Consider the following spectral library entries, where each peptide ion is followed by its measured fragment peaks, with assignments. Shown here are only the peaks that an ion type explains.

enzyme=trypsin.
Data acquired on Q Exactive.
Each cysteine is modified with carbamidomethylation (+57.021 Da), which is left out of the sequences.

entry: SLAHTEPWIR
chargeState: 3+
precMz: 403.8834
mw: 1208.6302
peak_mz: [938.478, 920.474, 801.422, 700.375, 682.364, 571.334, 554.304, 496.259, 474.282, 310.150, 292.139, 288.202, 284.138, 256.144, 244.165, 239.113, 209.103, 201.122, 181.108, 175.119, 173.128, 110.071]
int: [9, 18, 40, 9, 7, 57, 8, 6, 20, 10, 7, 23, 14, 7, 35, 6, 53, 9, 13, 30, 100, 70]
label: ["y7", "y7-18", "y6", "y5", "y5-18", "y4", "y4-17", "y8-18^2+", "y3", "internal AHT", "internal AHT-18", "y2", "internal PW", "internal PW-28", "a3", "internal HT", "internal AH", "b2", "internal AH-28", "y1", "a2", "immonium H"]
Confidence in the match: secure

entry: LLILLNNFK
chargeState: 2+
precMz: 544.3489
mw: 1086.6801
peak_mz: [861.505, 748.426, 635.348, 522.270, 391.200, 294.181, 229.092, 228.134, 227.176, 199.181, 129.103, 120.081]
int: [14, 14, 11, 12, 9, 14, 8, 9, 58, 100, 15, 27]
label: ["y7", "y6", "y5", "y4", "y3-17", "y2", "internal NN", "internal LN", "b2", "a2", "y1-18", "immonium F"]
Confidence in the match: secure